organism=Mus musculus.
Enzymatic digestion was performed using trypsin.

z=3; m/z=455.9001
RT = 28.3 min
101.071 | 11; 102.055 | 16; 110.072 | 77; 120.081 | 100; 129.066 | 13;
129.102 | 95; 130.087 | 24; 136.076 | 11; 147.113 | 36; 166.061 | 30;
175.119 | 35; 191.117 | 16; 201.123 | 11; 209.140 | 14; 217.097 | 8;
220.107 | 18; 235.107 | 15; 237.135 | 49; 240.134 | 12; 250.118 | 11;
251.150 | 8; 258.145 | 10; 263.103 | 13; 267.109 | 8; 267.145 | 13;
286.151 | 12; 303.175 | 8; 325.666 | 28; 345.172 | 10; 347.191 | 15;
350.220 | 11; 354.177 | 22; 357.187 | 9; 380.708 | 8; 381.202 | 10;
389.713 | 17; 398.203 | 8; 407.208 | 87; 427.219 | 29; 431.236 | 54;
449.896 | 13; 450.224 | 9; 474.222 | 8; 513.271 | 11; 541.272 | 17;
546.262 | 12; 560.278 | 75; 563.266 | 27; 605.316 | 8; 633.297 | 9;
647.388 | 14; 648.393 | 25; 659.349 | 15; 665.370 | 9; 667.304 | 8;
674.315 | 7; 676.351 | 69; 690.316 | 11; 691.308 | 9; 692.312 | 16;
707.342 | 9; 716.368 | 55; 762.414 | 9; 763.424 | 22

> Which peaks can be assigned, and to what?
101.071 -> imm Q; 102.055 -> imm E; 110.072 -> imm H; 129.066 -> a1; 175.119 -> y1; 267.145 -> b2-H2O; 286.151 -> y2-NH3; 303.175 -> y2; 325.666 -> b5++; 345.172 -> b6-H2O++; 354.177 -> b6++; 357.187 -> y3-NH3; 427.219 -> y8++; 431.236 -> y4; 449.896 -> p-H2O+++; 450.224 -> p-NH3+++; 513.271 -> b4; 541.272 -> y10++; 560.278 -> y5; 605.316 -> y11++; 633.297 -> b5-NH3; 659.349 -> y6; 690.316 -> b6-NH3; 707.342 -> b6; 716.368 -> y7

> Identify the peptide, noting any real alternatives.
[Formyl]-QKVEHGVEGAQR (confidence 0.85); or another sequence or form (confidence 0.15)

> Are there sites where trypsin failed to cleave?
Total missed: 1 (after K2).